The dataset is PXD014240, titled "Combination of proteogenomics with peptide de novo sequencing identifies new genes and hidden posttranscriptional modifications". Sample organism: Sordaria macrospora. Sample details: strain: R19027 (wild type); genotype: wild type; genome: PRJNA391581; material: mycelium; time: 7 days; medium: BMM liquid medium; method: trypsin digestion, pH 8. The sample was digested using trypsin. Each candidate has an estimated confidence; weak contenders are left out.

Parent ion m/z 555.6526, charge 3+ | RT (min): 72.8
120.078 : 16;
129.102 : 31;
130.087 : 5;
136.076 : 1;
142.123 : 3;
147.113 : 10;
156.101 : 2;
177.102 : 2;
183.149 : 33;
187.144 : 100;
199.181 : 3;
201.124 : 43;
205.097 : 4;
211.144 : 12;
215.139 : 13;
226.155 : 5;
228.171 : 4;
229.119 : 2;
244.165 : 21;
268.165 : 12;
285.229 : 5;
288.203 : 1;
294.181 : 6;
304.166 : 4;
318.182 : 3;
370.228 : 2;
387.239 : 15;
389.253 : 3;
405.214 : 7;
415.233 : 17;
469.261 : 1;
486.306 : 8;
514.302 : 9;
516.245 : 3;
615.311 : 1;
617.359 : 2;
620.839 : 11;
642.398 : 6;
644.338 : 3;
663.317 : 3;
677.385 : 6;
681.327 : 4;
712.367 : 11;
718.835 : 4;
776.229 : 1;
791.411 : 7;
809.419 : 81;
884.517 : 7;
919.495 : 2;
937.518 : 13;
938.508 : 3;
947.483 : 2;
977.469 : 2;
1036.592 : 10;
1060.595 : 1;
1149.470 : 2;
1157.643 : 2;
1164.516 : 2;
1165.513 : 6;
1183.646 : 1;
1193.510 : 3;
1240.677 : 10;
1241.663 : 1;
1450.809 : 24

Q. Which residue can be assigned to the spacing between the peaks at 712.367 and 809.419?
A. The interval measures 97.052 and matches proline (P), residue mass 97.053.

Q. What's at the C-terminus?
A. Residue: lysine (K).

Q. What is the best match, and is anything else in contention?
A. TLPLGFVKPPSSFFK 99%

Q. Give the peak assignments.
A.
ion	m/z
a2	187.144
y7	809.419
internal LP-CO	183.149
y1-H2O	129.102
y13	1450.809
internal PLGF	415.233
immonium F	120.078
b2	215.139
y8	937.518
internal PLG	268.165
internal LP	211.144
y11²⁺	620.839
y6	712.367
y9	1036.592
y1	147.113
y11	1240.677
internal PLGFV	514.302
y7²⁺	405.214
y7-H2O	791.411
internal PLGFVK	642.398
y12²⁺	677.385
y2	294.181
internal KP	226.155
y1-NH3	130.087
internal GF	205.097
internal VK	228.171
internal GFV	304.166
internal LGF	318.182
internal PPSSF	516.245
internal PPSSFF	663.317
y8-H2O	919.495
internal GF-CO	177.102
y5	615.311
y10	1183.646
y8²⁺	469.261

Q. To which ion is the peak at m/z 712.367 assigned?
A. m/z 712.367 = y6; the last 6 residues (PSSFFK), charge 1+.